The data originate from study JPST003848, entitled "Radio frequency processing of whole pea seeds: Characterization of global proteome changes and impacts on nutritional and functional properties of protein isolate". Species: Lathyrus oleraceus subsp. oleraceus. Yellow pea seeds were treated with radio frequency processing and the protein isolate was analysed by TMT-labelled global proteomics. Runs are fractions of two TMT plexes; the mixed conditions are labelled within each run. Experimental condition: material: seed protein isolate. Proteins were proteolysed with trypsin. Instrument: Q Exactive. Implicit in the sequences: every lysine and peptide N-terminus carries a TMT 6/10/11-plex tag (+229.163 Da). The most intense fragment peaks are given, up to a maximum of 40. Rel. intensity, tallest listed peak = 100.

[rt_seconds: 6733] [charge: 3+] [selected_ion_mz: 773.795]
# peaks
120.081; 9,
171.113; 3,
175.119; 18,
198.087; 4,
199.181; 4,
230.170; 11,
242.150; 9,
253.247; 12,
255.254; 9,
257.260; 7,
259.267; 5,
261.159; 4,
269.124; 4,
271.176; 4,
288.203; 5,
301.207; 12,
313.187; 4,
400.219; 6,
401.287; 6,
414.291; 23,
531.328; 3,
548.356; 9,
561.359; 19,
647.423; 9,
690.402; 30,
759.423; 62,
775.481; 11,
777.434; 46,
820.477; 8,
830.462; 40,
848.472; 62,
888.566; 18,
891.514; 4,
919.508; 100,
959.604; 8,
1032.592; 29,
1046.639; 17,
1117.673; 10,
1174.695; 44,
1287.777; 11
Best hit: AIFESAALIGASALQVFLLR
Match confidence: very high, 99%
Competing matches: -
Mods: only the fixed ones; Chemical formula: C106[13C]4H180N25[15N]O28; Calculated monoisotopic mass: 2318.3565 Da; Matched intensity: 94%; Cleavages seen: 19 of 19; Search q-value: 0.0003; Protein: GOLD domain-containing protein (KIW84_020064, A0A9D4Y8P1); Residues: 178-197; Observed mass: 2318.363 Da; Order taken from the database: none
Fragment assignments: 919.508 is b7; 848.472 is b6; 759.423 is b5-H2O; 777.434 is b5; 1174.695 is y11; 830.462 is b6-H2O; 690.402 is b4; 1032.592 is b8; 414.291 is b2; 561.359 is b3; 888.566 is y7; 175.119 is y1; 1046.639 is y9; 301.207 is b1; 775.481 is y6; 230.170 is whole tag; 1287.777 is y12; 1117.673 is y10; 548.356 is y4; 242.150 is int LQ; 120.081 is imm F; 647.423 is y5; 959.604 is y8; 820.477 is a6; 400.219 is int SALQ; 401.287 is y3; 288.203 is y2; 891.514 is a7; 271.176 is y2-NH3; 261.159 is int IF; 313.187 is int ALQ; 171.113 is int IG; 531.328 is y4-NH3